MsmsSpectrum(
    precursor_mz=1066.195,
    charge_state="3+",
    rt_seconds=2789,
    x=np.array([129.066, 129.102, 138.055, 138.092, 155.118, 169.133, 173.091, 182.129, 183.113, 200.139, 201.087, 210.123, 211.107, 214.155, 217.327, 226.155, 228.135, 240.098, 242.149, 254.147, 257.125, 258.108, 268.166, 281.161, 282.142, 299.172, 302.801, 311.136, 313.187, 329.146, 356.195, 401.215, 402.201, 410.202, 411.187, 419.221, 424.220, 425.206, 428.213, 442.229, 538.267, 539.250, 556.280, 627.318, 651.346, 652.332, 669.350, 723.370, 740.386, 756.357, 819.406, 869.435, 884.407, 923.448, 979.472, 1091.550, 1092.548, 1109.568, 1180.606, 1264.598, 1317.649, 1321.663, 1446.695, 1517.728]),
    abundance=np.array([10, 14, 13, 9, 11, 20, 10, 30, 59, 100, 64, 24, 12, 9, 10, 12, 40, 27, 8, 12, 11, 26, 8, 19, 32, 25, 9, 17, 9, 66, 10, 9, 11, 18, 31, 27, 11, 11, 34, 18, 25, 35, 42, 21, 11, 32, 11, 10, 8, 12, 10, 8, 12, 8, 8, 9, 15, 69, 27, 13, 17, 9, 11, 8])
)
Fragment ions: y4 (419.221); y6 (627.318); y7 (756.357); y8 (884.407); y10 (1109.568); y11 (1180.606); y12 (1317.649); y13 (1446.695); y14 (1517.728); y23++ (1264.598); b2 (228.135); b3 (299.172); b4 (428.213); b5 (556.280); b6 (669.350); b7 (740.386); b8 (869.435); y1-H2O (129.102); y4-H2O (401.215); y4-NH3 (402.201); y10-H2O (1091.550); y10-NH3 (1092.548); b2-H2O (210.123); b2-NH3 (211.107); b3-H2O (281.161); b3-NH3 (282.142); b4-H2O (410.202); b4-NH3 (411.187); b5-H2O (538.267); b5-NH3 (539.250); b6-H2O (651.346); b6-NH3 (652.332); b7-NH3 (723.370); b9-H2O (979.472); a2 (200.139); AE-CO internal (173.091); AE internal (201.087); QL-CO internal (214.155); PK internal (226.155); EQ-H2O internal (240.098); QL internal (242.149); EQ internal (258.108); QLA internal (313.187); AEQL internal (442.229)
Hits: {"QVAEQLAEQVQQAQQAEHAPKQEAHQGSK": "very high"}
Modified residues: none | Calculated mass: 3195.5657 Da | Intensity explained: 74% | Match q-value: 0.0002 | Stretches of unproven order: Q1-V2, Q9-Q15, P20-K21, A24-H25, Q26-K29

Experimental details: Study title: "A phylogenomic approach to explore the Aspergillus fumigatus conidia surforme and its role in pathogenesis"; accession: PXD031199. Digestion was done with trypsin. The data come from Q Exactive HF.